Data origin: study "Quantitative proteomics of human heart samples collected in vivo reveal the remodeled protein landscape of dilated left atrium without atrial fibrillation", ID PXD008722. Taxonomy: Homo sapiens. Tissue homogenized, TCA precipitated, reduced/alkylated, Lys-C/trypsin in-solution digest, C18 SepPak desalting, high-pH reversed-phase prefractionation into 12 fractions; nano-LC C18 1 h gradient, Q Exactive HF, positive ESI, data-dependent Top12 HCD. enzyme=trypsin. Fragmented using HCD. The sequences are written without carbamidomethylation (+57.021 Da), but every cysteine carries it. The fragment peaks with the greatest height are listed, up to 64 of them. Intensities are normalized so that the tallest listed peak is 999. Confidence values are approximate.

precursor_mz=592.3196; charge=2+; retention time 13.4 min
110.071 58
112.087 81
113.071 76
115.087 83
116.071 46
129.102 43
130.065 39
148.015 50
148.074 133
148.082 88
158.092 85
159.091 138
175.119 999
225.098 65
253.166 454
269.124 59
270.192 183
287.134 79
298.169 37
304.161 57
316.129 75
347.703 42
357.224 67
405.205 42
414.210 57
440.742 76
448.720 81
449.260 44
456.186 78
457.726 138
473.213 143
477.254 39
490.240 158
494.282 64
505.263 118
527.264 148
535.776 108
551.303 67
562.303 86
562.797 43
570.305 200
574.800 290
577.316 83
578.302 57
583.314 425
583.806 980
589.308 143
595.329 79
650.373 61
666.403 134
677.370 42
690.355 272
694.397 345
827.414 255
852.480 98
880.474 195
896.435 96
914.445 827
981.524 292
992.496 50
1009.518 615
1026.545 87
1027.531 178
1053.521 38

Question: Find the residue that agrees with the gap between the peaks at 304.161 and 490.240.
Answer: The step is 186.079; tryptophan (W) has residue mass 186.079 and matches it.

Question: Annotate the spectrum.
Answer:
175.12  y1
304.16  y2
490.24  y3
589.31  y4
690.36  y5
827.41  y6
414.21  y6^2+
914.45  y7
457.73  y7^2+
535.78  y8^2+
270.19  b2
357.22  b3
494.28  b4
595.33  b5
298.17  b5^2+
694.40  b6
347.70  b6^2+
880.47  b7
440.74  b7^2+
1009.52  b8
505.26  b8^2+
158.09  y1-NH3
287.13  y2-NH3
473.21  y3-NH3
405.21  y6-H2O^2+
896.44  y7-H2O
448.72  y7-H2O^2+
1053.52  y8-NH3
527.26  y8-NH3^2+
253.17  b2-NH3
477.25  b4-NH3
577.32  b5-H2O
578.30  b5-NH3
677.37  b6-NH3
992.50  b8-NH3
666.40  a6
852.48  a7
981.52  a8
583.31  parent-H2O^2+
583.81  parent-NH3^2+
225.10  internal-SH
316.13  internal-WE
110.07  immonium H
112.09  immonium R-NH3
159.09  immonium W

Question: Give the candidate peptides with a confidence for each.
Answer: LRSHTVWER [0.99]

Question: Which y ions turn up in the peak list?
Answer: y1, y2, y3, y4, y5, y6, y7 and y8.

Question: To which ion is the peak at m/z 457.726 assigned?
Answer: The peak at m/z 457.726 is y7^2+: the last 7 residues (SHTVWER), charge 2+.